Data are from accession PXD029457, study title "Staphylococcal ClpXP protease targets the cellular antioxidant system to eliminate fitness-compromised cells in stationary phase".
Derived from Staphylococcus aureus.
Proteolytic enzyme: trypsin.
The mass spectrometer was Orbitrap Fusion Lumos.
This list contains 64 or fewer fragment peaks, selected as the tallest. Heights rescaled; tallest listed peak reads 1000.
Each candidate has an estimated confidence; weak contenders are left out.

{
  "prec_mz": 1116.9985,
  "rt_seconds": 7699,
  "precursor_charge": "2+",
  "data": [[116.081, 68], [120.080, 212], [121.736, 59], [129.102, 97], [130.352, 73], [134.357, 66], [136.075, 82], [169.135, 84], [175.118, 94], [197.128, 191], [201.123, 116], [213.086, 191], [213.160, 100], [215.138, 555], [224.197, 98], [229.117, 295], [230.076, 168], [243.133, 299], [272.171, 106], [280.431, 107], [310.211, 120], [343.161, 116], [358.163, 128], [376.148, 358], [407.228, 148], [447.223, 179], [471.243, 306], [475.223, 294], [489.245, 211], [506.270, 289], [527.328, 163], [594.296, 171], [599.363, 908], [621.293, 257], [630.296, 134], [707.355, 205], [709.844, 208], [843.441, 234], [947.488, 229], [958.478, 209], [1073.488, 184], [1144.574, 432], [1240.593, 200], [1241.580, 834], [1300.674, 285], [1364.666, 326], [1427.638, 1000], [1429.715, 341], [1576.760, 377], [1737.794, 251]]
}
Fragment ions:
175.118 → y1 +R
506.270 → y3 +W(+31.99)L
621.293 → y4 +D
947.488 → y7 +NLV
1364.666 → y11
230.076 → b2 +DN
489.245 → y3-NH3
1144.574 → y9-CH4SO
1576.760 → y13-CH4SO
120.080 → immonium F
Top candidate: DNSEFFEGVNM(+15.99)NLVDW(+31.99)LR - possible
Observed mass: 2231.982 Da